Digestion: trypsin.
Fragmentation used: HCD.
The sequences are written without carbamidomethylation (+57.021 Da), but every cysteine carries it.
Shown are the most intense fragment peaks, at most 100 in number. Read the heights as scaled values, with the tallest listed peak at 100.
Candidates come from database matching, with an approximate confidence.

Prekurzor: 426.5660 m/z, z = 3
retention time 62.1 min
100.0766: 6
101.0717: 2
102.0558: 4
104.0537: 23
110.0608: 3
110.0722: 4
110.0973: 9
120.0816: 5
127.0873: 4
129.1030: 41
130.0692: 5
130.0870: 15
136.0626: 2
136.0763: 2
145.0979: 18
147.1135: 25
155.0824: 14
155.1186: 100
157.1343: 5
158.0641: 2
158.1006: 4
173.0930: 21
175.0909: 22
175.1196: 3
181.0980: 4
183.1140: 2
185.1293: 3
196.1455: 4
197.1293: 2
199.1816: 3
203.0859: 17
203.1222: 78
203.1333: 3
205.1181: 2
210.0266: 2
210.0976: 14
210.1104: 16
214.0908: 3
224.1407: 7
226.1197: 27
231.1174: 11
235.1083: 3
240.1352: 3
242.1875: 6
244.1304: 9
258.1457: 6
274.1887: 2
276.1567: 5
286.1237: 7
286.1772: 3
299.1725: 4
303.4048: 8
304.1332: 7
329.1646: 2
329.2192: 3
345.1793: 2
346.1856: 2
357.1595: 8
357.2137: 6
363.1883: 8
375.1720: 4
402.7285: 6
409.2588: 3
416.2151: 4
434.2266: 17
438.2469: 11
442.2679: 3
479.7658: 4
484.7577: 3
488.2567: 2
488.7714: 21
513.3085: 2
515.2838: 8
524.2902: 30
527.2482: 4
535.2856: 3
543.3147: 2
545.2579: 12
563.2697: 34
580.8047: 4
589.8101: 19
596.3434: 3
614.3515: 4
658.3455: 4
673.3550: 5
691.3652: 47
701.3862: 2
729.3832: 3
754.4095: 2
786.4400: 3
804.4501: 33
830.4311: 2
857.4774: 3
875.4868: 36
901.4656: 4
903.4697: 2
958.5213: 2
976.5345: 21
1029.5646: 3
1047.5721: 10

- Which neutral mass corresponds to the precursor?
  That works out to 1276.676 Da: (m/z − 1.00728) × 3.

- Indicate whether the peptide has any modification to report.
  Modifications to report: none.

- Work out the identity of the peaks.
  imm E = 102.06, imm M = 104.05, y(1)-H2O = 129.10, y(2)-NH3^2 = 130.07, y(1)-NH3 = 130.09, y(1) = 147.11, internal-AL-CO = 157.13, y(3)-H2O^2 = 173.09, internal-MA-CO = 175.09, internal-AL = 185.13, internal-MA = 203.09, a(2) = 203.12, internal-ATA-H2O = 226.12, b(2) = 231.12, internal-LK = 242.19, internal-ATA = 244.13, y(2)-H2O = 258.15, y(2) = 276.16, internal-MAT-H2O = 286.12, internal-TAL = 286.18, internal-MAT = 304.13, y(3)-H2O = 345.18, y(6)^2 = 346.19, internal-ATAL = 357.21, y(3) = 363.19, internal-MATA = 375.17, y(7)^2 = 402.73, y(4)-H2O = 416.22, y(4) = 434.23, y(8)^2 = 438.25, internal-ALKE = 442.27, y(9)-H2O^2 = 479.77, y(9)^2 = 488.77, y(10)-H2O^2 = 515.28, y(10)^2 = 524.29, y(5)-H2O = 545.26, y(5) = 563.27, y(11)-H2O^2 = 580.80, y(11)^2 = 589.81, y(6)-H2O = 673.36, y(6) = 691.37, y(7)-H2O = 786.44, y(7) = 804.45, y(8)-H2O = 857.48, y(8) = 875.49, y(9)-H2O = 958.52, y(9) = 976.53, y(10)-H2O = 1029.56, y(10) = 1047.57

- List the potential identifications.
  VMATALKEASEK - 0.99